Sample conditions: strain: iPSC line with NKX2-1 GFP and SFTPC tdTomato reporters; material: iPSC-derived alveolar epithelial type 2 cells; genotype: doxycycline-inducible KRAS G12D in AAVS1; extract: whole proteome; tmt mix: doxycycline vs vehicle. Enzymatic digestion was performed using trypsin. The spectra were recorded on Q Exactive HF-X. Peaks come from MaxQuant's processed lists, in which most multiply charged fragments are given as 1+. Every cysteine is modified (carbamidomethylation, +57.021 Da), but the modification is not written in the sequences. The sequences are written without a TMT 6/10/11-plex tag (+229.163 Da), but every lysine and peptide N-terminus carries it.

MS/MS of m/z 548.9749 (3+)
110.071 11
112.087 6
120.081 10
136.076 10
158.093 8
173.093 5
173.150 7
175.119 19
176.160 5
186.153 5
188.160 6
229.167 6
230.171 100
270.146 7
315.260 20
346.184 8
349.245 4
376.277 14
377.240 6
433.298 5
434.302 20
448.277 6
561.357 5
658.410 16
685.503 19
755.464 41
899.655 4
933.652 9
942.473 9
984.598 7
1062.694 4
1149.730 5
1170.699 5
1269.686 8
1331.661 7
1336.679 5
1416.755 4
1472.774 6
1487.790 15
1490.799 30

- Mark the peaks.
  175.119 y_1 +R | 346.184 y_3 +NG | 377.240 b_1 +F | 448.277 b_2 +A | 1170.699 b_6 | 158.093 y_1-NH3 | 349.245 a_1 | 112.087 imm R-NH3 | 120.081 imm F | 136.076 imm Y | 230.171 cleaved tag

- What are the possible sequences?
  FATYTKENGR
Certainty: 0.99
Not ruled out: none in contention

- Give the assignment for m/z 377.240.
  Peak at m/z 377.240, assigned b_1: the first residue (F), charge 1+.

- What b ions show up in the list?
  b1, b2 and b6.